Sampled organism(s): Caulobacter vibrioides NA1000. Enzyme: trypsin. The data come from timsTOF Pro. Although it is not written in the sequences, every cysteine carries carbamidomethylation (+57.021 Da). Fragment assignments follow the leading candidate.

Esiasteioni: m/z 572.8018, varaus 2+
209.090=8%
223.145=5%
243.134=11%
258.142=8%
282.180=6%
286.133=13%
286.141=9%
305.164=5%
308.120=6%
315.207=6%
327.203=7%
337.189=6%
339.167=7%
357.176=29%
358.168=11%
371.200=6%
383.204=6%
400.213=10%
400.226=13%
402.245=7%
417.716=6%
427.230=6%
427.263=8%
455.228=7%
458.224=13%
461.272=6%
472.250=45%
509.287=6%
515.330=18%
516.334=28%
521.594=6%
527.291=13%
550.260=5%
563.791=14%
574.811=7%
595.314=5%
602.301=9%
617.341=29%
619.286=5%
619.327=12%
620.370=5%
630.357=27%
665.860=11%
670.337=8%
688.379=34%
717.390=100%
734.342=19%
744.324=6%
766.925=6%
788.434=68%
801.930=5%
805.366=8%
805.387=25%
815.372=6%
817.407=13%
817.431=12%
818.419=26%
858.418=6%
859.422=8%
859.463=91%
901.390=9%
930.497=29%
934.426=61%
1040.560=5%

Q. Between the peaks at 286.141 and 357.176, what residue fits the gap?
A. Spacing 71.035 -> alanine (A), residue mass 71.037.

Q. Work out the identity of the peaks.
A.
402.245: y3+ +QVR
515.330: y4+ +I
630.357: y5+ +D
717.390: y6+ +S
788.434: y7+ +A
859.463: y8+ +A
286.141: b3+ +DGL
357.176: b4+ +A
339.167: b4-H2O+
258.142: a3+
563.791: precursor-H2O++

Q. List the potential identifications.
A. DGLAASDIQVR
How sure: near certain, 99%
Other contenders: none in contention
Further peaks fit a co-eluting peptide: NVLEAAGLNSR (2+, m/z 572.31): b3+ 327.203, y6+ 617.341, y7+ 688.379, y9+ 930.497